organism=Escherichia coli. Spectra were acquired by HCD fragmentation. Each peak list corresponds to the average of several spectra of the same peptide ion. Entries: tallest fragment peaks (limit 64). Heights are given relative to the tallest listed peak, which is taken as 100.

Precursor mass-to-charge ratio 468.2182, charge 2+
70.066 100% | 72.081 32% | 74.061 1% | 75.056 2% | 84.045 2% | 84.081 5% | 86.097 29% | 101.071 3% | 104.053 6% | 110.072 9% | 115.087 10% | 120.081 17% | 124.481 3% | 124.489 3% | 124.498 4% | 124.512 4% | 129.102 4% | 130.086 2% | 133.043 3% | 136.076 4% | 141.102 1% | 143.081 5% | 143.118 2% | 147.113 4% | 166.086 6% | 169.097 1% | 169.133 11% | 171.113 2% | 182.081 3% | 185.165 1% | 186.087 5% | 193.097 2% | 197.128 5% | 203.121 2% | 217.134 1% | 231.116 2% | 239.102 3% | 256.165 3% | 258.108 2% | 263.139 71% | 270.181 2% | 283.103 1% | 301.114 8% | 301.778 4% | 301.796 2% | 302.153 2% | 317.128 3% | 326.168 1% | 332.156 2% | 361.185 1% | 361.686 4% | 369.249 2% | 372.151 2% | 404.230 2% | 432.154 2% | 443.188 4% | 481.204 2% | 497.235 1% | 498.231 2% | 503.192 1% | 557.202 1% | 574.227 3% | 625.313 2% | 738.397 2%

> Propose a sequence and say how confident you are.
AADGQMVPF
Match confidence: confident, 99%
Could also be: none close

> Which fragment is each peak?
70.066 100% immonium P | 72.081 32% immonium V | 74.061 1% none | 75.056 2% none | 84.045 2% immonium Q-NH3 | 84.081 5% none | 86.097 29% none | 101.071 3% immonium Q | 104.053 6% immonium M | 110.072 9% none | 115.087 10% a2 | 120.081 17% immonium F | 124.481 3% none | 124.489 3% none | 124.498 4% none | 124.512 4% none | 129.102 4% none | 130.086 2% none | 133.043 3% none | 136.076 4% none | 141.102 1% none | 143.081 5% b2 | 143.118 2% none | 147.113 4% none | 166.086 6% y1 | 169.097 1% none | 169.133 11% int VP-CO | 171.113 2% none | 182.081 3% none | 185.165 1% none | 186.087 5% int GQ | 193.097 2% none | 197.128 5% int VP | 203.121 2% int MV-CO | 217.134 1% none | 231.116 2% int MV | 239.102 3% none | 256.165 3% none | 258.108 2% b3 | 263.139 71% y2 | 270.181 2% none | 283.103 1% none | 301.114 8% int DGQ | 301.778 4% none | 301.796 2% none | 302.153 2% none | 317.128 3% int GQM | 326.168 1% none | 332.156 2% none | 361.185 1% none | 361.686 4% none | 369.249 2% none | 372.151 2% int ADGQ | 404.230 2% none | 432.154 2% int DGQM | 443.188 4% b5 | 481.204 2% none | 497.235 1% none | 498.231 2% none | 503.192 1% none | 557.202 1% b6-NH3 | 574.227 3% b6 | 625.313 2% none | 738.397 2% none

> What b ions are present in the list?
b2, b3, b5 and b6.